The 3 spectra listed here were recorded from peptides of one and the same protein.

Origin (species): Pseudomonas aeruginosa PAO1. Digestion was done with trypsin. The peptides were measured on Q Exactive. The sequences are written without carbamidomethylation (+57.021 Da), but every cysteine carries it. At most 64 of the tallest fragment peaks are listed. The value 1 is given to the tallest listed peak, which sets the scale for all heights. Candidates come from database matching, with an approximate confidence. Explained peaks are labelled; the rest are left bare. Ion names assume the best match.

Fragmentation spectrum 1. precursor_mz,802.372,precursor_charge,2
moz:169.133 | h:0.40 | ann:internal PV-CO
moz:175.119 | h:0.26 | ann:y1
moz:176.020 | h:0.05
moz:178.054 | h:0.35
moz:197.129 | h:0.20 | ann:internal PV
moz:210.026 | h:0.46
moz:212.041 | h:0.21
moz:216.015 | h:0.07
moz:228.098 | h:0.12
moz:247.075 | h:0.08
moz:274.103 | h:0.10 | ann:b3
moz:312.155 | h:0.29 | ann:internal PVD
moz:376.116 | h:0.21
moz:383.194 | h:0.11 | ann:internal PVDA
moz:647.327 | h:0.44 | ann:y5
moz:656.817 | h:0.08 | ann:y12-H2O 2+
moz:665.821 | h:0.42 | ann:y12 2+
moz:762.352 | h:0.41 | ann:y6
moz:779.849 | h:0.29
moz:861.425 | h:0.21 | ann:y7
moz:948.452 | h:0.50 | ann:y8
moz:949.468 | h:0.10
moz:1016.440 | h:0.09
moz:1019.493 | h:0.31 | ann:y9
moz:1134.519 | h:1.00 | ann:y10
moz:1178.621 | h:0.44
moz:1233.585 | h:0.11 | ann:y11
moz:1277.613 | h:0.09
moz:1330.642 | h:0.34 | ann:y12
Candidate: DGTPVDASVDGTWQR
Assignment confidence: 0.99

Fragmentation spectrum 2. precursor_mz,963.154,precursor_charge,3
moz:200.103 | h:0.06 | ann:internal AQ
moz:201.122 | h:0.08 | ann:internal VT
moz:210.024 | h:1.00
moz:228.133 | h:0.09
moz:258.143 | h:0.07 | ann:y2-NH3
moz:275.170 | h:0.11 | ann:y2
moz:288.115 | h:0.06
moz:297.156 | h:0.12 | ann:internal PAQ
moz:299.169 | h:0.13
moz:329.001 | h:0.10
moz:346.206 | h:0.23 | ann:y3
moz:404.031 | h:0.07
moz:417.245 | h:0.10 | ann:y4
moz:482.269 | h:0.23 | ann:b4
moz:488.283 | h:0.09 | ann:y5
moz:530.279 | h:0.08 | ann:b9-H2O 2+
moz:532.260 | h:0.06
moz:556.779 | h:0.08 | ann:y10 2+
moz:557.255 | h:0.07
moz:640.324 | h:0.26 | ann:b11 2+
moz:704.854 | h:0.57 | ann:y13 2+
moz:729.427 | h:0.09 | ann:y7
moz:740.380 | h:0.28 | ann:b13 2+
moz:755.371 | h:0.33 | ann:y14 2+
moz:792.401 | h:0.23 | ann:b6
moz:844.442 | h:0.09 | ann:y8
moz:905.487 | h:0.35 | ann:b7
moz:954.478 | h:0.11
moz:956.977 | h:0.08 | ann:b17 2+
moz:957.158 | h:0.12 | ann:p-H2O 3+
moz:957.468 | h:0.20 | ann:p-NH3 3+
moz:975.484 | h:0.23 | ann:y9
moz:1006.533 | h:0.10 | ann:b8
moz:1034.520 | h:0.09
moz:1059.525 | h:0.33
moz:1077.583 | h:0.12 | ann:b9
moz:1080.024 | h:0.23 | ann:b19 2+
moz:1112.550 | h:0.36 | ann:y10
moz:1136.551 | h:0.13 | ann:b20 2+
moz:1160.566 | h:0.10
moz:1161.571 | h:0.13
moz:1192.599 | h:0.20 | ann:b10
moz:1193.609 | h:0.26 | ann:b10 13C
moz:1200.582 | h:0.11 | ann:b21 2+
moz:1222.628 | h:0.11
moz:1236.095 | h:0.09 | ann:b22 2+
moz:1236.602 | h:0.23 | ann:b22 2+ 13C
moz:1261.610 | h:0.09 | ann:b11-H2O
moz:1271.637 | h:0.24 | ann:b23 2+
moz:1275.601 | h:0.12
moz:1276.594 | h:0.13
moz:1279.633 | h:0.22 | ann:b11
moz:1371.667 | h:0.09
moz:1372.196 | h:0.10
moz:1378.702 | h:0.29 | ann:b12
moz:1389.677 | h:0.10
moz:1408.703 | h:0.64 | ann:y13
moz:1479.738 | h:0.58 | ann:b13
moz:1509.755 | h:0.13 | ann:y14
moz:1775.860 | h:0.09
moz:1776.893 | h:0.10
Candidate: RLPDYFITADSVTPAQHMDIQAAAQK
Assignment confidence: 0.99

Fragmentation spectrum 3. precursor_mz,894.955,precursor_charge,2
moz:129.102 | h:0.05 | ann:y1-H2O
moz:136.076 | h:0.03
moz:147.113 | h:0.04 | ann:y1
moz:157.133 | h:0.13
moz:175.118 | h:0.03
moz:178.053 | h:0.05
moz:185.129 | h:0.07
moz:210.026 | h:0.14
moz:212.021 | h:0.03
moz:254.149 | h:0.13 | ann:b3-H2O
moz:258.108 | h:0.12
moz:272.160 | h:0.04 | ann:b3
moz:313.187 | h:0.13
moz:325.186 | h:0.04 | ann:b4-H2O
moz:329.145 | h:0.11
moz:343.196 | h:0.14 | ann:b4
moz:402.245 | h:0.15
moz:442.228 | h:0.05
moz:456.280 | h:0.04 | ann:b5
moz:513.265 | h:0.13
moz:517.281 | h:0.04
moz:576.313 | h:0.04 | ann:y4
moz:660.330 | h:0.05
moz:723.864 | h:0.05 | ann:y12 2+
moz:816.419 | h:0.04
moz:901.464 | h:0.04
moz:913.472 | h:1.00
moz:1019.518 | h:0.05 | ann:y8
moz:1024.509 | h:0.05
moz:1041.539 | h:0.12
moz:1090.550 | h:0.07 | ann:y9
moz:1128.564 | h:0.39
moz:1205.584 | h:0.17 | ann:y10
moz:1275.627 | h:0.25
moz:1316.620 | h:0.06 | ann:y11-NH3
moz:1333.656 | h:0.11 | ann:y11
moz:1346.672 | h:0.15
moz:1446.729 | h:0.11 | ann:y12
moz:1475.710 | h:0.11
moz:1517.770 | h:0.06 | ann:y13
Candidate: GTIALQDASQDIWDKK
Assignment confidence: 0.90
Looks chimeric with: AIQEAFSQPGELDINR [z=2] - 175.118 y1, 185.129 b2, 313.187 b3, 402.245 y3, 442.228 b4, 513.265 b5, 660.330 b6, 816.419 y7, 913.472 y8, 1041.539 y9, 1128.564 y10, 1275.627 y11, 1346.672 y12, 1475.710 y13

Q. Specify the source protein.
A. Vitamin B12-dependent ribonucleotide reductase (nrdJa, Q9HT76).

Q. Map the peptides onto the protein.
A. GTIALQDASQDIWDKK (34-49), DGTPVDASVDGTWQR (56-70), RLPDYFITADSVTPAQHMDIQAAAQK (606-631).

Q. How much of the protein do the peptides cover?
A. Coverage: 57 of 734 residues, 8%.